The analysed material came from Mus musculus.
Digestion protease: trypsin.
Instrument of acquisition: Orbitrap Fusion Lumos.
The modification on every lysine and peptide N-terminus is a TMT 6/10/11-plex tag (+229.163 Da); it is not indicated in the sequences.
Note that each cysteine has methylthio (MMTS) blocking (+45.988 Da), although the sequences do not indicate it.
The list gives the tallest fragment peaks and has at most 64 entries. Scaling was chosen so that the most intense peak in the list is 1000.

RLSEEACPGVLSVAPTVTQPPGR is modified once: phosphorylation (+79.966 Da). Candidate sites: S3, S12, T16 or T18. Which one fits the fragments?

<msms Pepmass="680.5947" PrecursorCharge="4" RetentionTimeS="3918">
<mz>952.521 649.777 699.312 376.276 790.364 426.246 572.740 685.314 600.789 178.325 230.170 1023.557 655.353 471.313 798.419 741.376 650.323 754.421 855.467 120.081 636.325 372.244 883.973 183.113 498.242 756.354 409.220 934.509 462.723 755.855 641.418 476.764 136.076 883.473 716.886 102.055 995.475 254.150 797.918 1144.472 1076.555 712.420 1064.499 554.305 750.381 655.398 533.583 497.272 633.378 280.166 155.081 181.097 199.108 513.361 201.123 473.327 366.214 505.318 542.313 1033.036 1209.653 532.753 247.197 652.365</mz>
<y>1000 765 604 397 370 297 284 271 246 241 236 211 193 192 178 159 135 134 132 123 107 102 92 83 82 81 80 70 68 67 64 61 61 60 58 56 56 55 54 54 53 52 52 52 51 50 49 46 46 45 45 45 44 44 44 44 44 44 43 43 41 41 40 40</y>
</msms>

Modified at S3: RLS[+79.9663]EEACPGVLSVAPTVTQPPGR. b7++ at 572.740, b9++ at 649.777 and b10++ at 699.312 can be explained by S3 but not by S12. S3 accounts for b9++ at 649.777, b10++ at 699.312 and y9+ at 952.521, which T16 cannot do. The site that agrees with b9++ at 649.777, b10++ at 699.312 and y9+ at 952.521 is S3 and not T18.

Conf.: 99%
Explained peaks: 426.246 = y4+, 554.305 = y5+, 655.353 = y6+, 754.421 = y7+, 855.467 = y8+, 952.521 = y9+, 476.764 = y9++, 1023.557 = y10+, 1209.653 = y12+, 462.723 = b5++, 995.475 = b6+, 498.242 = b6++, 1144.472 = b7+, 572.740 = b7++, 649.777 = b9++, 699.312 = b10++, 755.855 = b11++, 409.220 = y4-NH3+, 934.509 = y9-H2O+, 600.789 = b9-H3PO4++, 650.323 = b10-H3PO4++, 750.381 = b12-H3PO4++, 790.364 = b12-H2O++, 155.081 = internal PG, 181.097 = internal PT-H2O, 183.113 = internal LS-H2O, 199.108 = internal PT, 201.123 = internal LS, 254.150 = internal PGV, 102.055 = imm(E), 230.170 = whole tag, 756.354 = b11++ M+1